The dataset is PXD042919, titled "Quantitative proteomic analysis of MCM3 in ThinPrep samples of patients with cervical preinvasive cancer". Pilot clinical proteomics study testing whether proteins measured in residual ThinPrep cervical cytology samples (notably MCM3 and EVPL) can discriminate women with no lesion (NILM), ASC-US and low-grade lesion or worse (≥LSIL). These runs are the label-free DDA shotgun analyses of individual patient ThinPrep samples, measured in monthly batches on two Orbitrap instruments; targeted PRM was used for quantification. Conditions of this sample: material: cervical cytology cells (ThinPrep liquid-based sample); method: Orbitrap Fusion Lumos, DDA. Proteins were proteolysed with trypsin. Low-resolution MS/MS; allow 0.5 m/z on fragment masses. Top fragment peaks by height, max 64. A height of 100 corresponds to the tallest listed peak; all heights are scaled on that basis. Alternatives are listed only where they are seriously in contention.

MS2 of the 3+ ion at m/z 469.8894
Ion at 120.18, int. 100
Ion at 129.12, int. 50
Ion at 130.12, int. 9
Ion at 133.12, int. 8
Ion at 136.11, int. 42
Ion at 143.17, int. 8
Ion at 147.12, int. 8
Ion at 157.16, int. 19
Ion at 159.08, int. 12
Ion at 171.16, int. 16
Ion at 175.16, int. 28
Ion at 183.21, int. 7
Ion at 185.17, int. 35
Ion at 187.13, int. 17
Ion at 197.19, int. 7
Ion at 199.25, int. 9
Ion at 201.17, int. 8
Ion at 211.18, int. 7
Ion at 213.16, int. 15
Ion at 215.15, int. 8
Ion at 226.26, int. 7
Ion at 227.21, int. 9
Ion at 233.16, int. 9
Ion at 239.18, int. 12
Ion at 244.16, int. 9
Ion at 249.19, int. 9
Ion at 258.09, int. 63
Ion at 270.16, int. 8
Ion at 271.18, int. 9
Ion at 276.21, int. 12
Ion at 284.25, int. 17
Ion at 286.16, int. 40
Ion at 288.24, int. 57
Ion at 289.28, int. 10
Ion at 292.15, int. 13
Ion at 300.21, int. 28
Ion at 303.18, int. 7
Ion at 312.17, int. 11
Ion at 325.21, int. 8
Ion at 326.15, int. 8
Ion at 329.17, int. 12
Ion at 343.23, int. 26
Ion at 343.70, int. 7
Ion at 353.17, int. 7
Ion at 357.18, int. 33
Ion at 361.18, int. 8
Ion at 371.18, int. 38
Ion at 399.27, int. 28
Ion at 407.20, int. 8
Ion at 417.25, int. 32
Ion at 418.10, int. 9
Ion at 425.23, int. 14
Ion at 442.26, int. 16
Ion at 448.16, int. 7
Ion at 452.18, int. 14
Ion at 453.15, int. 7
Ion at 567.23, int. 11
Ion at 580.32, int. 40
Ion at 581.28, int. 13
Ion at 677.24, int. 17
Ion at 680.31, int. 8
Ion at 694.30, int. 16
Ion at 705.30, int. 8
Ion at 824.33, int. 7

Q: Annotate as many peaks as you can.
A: y1 at 175.16, y2 at 288.24, y3 at 417.25, y4 at 580.32, y5 at 694.30, b2 at 276.21, b3 at 407.20, b4 at 567.23, b4^2+ at 284.25, y1-H2O at 157.16, y2-H2O at 270.16, y2-NH3 at 271.18, y3-H2O at 399.27, F immonium at 120.18, Y immonium at 136.11, y3 isotope at 418.10, y4 isotope at 581.28

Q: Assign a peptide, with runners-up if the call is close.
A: FKMC[Carbamidomethyl]FNYEIR (0.99)

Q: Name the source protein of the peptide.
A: Mucin-5B (MUC5B, Q9HC84), residues 2396 to 2405.

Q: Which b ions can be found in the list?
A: b2, b3 and b4.

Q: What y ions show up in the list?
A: y1, y2, y3, y4 and y5.